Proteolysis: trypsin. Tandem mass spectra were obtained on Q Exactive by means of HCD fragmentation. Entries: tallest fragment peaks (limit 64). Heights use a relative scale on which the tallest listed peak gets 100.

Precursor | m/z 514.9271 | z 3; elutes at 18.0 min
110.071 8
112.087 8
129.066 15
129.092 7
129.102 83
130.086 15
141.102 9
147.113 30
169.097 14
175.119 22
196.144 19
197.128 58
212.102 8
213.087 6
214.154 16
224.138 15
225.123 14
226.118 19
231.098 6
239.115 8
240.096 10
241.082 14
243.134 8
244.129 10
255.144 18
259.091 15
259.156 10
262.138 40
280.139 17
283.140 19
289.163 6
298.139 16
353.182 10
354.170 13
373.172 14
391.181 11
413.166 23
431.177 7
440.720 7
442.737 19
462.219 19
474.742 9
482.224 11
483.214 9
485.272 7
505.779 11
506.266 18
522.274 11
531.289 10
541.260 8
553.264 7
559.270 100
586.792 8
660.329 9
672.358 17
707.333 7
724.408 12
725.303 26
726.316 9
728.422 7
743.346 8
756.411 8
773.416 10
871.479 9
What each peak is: 147.113 is y1+, 262.138 is y2+, 391.181 is y3+, 462.219 is y4+, 559.270 is y5+, 280.139 is y5++, 672.358 is y6+, 522.274 is y10++, 586.792 is y11++, 129.102 is y1-H2O+, 130.086 is y1-NH3+, 244.129 is y2-H2O+, 373.172 is y3-H2O+, 541.260 is y5-H2O+, 224.138 is b2-H2O+, 225.123 is b2-NH3+, 353.182 is b3-H2O+, 482.224 is b4-H2O+, 553.264 is b5-H2O+, 725.303 is b7-H2O+, 214.154 is a2+, 129.066 is internal-AG, 141.102 is internal-PA-CO, 169.097 is internal-PA, 231.098 is internal-EE-CO, 241.082 is internal-EE-H2O, 243.134 is internal-LE, 259.091 is internal-EE, 298.139 is internal-PAE, 413.166 is internal-PAED
Peptide candidates:
1. QLEEAGDKLPAEDK	almost certain, 99%
Elemental formula: C65H107N17O26 | Monoisotopic mass: 1541.7573 Da | Intensity explained: 59% | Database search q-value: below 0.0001 | Order not fixed by the main ion series: Q1-E3, A5-K8